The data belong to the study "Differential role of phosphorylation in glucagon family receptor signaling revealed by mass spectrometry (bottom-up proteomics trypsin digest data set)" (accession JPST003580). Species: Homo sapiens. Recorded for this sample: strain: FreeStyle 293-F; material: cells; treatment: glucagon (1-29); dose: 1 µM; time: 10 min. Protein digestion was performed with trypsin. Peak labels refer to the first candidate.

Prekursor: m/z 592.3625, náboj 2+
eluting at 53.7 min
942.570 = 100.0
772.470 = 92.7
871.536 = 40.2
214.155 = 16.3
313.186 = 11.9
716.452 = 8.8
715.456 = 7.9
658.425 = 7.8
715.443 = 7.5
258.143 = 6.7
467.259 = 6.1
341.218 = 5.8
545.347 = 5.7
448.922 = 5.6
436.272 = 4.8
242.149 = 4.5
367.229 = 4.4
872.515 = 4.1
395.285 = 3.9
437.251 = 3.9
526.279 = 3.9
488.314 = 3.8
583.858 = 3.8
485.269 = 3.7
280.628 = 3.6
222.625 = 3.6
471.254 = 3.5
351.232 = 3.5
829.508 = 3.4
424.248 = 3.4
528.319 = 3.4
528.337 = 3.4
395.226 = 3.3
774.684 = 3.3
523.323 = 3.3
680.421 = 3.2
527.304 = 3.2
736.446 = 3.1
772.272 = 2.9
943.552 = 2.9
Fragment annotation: 214.155 a2+, 242.149 b2+, 258.143 int LGS, 313.186 b3+, 341.218 int LAVG, 436.272 y9++, 488.314 y4+, 528.319 y5-NH3+, 528.337 y11++, 545.347 y5+, 583.858 precursor-NH3++, 658.425 y6+, 715.443 y7+, 772.470 y8+, 871.536 y9+, 942.570 y10+
Ranking:
  [Carbamidomethyl]-ALAVGGLGSIIR - moderate, 80%
Observed mass: 1182.710 Da